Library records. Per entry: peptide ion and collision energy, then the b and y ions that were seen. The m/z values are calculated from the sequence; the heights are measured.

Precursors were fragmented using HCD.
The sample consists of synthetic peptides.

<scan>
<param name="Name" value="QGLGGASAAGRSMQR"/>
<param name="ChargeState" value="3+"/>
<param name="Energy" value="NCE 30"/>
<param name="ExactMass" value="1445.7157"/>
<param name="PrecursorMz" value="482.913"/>
<masses>175.119 186.087 299.171 403.208 438.727 482.243 517.762 521.250 546.272 574.783 631.325 659.836 734.373</masses>
<heights>0.040 0.050 0.040 0.040 0.070 0.250 0.150 0.020 0.380 1.000 0.250 0.190 0.030</heights>
<ion>"y1+" "b2+" "b3+" "y7++" "y8++" "y9++" "y10++" "y4+" "y11++" "y12++" "y13++" "y14++" "y6+"</ion>
</scan>

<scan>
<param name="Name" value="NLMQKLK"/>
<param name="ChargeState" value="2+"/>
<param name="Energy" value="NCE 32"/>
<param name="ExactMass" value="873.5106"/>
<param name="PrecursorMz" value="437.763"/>
<masses>147.113 228.134 260.197 324.199 359.175 380.741 388.292 487.233 516.350 647.391 728.412 760.475</masses>
<heights>0.160 0.250 0.100 0.050 0.070 0.140 0.170 0.020 0.220 1.000 0.040 0.120</heights>
<ion>"y1+" "b2+" "y2+" "y5++" "b3+" "y6++" "y3+" "b4+" "y4+" "y5+" "b6+" "y6+"</ion>
</scan>

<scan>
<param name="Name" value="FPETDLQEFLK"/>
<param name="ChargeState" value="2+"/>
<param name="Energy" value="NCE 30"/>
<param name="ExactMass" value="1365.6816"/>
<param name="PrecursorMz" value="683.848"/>
<masses>147.113 245.128 260.197 374.171 407.265 536.308 590.246 610.314 664.366 703.330 777.451 892.477 960.431 993.525 1107.499 1122.568 1219.620</masses>
<heights>0.150 0.120 0.090 0.080 0.090 0.050 0.040 1.000 0.050 0.020 0.100 0.120 0.060 0.310 0.020 0.290 0.100</heights>
<ion>"y1+" "b2+" "y2+" "b3+" "y3+" "y4+" "b5+" "y10++" "y5+" "b6+" "y6+" "y7+" "b8+" "y8+" "b9+" "y9+" "y10+"</ion>
</scan>

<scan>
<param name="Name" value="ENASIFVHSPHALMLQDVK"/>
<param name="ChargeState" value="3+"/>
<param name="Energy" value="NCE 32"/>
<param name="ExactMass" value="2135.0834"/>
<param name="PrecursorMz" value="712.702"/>
<masses>147.113 244.093 246.181 315.130 361.208 402.162 489.267 527.789 576.316 602.351 610.296 619.832 645.815 688.361 702.357 733.391 737.895 767.877 811.430 824.419 846.475 867.972 898.442 911.488 917.512 945.962 947.006 995.496 1054.571 1151.624 1238.656 1375.715</masses>
<heights>0.500 0.690 1.000 0.240 0.160 0.130 0.110 0.270 0.130 0.190 0.050 0.160 0.040 0.620 0.120 0.300 0.290 0.060 0.830 0.140 0.300 0.250 0.080 0.430 0.340 0.120 0.260 0.040 0.130 0.690 0.390 0.160</heights>
<ion>"y1+" "b2+" "y2+" "b3+" "y3+" "b4+" "y4+" "y9++" "y10++" "y5+" "b11++" "y11++" "b12++" "y12++" "b13++" "y6+" "y13++" "b14++" "y14++" "b15++" "y7+" "y15++" "b8+" "y16++" "y8+" "b17++" "y17++" "b18++" "y9+" "y10+" "y11+" "y12+"</ion>
</scan>